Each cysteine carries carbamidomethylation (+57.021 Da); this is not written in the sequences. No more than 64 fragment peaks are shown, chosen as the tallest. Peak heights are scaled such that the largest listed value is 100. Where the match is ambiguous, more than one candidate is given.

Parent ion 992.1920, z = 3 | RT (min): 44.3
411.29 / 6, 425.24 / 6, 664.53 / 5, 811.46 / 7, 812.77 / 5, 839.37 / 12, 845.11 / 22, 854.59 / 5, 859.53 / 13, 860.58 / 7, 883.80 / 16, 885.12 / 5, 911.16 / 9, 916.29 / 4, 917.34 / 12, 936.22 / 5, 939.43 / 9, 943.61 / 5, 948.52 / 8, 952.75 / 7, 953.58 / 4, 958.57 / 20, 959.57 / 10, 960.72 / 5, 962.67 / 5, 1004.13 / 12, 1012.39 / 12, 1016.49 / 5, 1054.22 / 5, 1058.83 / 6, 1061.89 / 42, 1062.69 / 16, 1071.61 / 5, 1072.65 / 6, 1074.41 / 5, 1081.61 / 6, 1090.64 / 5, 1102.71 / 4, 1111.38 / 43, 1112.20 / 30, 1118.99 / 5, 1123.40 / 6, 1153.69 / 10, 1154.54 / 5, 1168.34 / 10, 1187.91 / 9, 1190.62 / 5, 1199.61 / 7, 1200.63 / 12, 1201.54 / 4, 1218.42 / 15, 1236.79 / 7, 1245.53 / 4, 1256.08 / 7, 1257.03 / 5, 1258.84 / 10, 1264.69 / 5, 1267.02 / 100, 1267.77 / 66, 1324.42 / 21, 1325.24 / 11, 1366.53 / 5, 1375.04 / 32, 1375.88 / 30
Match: ILTDPTLVVQEGETASVQLVQEVLQSR and a sodium ion in place of a proton (+21.982 Da), position not fixed by the fragments
Confidence: 40%
Lower-ranked matches: none of these - 60%
Neutral mass: 2973.554 Da
Ion assignments: b4-H2O 425.24 | b16^2+ 839.37 | y7 859.53 | y7 13C 860.58 | y16^2+ 883.80 | b18-H2O^2+ 943.61 | y8 958.57 | y8 13C 959.57 | y18^2+ 1012.39 | b20^2+ 1058.83 | y19^2+ 1061.89 | y9 1071.61 | y20^2+ 1111.38 | y10 1199.61 | y22^2+ 1218.42 | b23^2+ 1236.79 | y23^2+ 1267.02 | y24^2+ 1324.42 | y25^2+ 1375.04

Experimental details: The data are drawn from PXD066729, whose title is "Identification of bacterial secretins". The study identifies the proteins forming slime-secreting nozzle structures in gliding myxobacteria and cyanobacteria. Nozzle-enriched fractions from cell envelopes of Myxococcus xanthus and several filamentous cyanobacteria were purified by density gradients and analysed by mass spectrometry to identify PilQ/GspD family secretins. Sample details: organism: Oscillatoria lutea; material: cell envelope. Digestion was done with trypsin. The measurements used LTQ Orbitrap Elite as the mass spectrometer and CID for fragmentation. Fragment masses are of low resolution, good to about 0.5 m/z.